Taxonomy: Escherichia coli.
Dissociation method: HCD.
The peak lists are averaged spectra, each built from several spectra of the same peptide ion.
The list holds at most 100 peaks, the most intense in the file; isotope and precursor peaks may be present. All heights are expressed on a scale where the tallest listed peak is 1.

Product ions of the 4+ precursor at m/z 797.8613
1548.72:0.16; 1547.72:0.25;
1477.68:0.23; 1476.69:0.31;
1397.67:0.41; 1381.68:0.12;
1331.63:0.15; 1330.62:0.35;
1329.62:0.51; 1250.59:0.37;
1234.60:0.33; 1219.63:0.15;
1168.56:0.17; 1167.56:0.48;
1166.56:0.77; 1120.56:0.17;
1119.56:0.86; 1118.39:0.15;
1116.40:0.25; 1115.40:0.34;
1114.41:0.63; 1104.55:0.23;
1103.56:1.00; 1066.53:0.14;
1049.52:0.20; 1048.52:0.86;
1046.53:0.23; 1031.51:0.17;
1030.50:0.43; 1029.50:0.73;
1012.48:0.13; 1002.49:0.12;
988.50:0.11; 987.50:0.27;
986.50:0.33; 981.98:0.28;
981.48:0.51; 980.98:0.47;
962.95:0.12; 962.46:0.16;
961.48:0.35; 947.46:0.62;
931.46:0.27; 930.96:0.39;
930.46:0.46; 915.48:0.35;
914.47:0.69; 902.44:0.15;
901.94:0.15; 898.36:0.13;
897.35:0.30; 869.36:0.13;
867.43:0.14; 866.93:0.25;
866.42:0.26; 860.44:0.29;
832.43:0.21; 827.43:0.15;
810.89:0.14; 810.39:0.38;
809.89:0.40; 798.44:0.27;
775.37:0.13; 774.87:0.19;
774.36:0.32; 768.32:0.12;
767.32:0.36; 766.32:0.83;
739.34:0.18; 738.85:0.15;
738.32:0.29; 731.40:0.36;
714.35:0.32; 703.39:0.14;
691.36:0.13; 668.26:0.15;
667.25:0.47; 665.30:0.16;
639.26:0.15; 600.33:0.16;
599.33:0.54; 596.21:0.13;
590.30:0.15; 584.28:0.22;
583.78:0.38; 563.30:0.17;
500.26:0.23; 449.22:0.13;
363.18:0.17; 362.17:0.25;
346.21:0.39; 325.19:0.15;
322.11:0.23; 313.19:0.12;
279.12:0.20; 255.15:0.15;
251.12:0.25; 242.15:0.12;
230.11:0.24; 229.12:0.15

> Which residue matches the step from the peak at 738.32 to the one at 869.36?
For a gap of 131.04, the match is methionine (M), with residue mass 131.04.

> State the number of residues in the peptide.
The peptide is 29 residues long.

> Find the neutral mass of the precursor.
Result 3187.416 Da; calc: (m/z − 1.00728) × 4.

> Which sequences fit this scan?
DSHPMAVMC(mal)GITGALAAFYHDSLDVNNPR, very high, 99%

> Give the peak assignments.
230.11 internal TGA | 242.15 internal GAL | 255.15 y2-NH3 | 313.19 internal GALA | 322.11 b3-H2O | 449.22 y8-NH3++ | 500.26 y4 | 583.78 y10++ | 584.28 y10++ iso1 | 599.33 y5 | 600.33 y5 iso1 | 639.26 b6 | 665.30 y11++ | 714.35 y6 | 738.32 b7 | 738.85 y12++ | 739.34 y12++ iso1 | 774.36 y13++ | 774.87 y13++ iso1 | 775.37 y13++ iso2 | 809.89 y14++ | 810.39 y14++ iso1 | 810.89 y14++ iso2 | 827.43 y7 | 866.42 y15++ | 866.93 y15++ iso1 | 867.43 y15++ iso2 | 869.36 b8 | 901.94 y16++ | 902.44 y16++ iso1 | 914.47 y8 | 915.48 y8 iso1 | 930.46 y17++ | 930.96 y17++ iso1 | 931.46 y17++ iso2 | 980.98 y18++ | 981.48 y18++ iso1 | 981.98 y18++ iso2 | 1012.48 y9-NH3 | 1029.50 y9 | 1030.50 y9 iso1 | 1031.51 y9 iso2 | 1166.56 y10 | 1167.56 y10 iso1 | 1168.56 y10 iso2 | 1329.62 y11 | 1330.62 y11 iso1 | 1331.63 y11 iso2 | 1476.69 y12 | 1477.68 y12 iso1 | 1547.72 y13 | 1548.72 y13 iso1

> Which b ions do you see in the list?
b6, b7 and b8.

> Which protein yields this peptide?
Citrate synthase (gltA, P0ABH7), residues 128 to 156.

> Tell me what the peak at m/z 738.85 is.
Peak at m/z 738.85, assigned y12++: the last 12 residues (FYHDSLDVNNPR), charge 2+.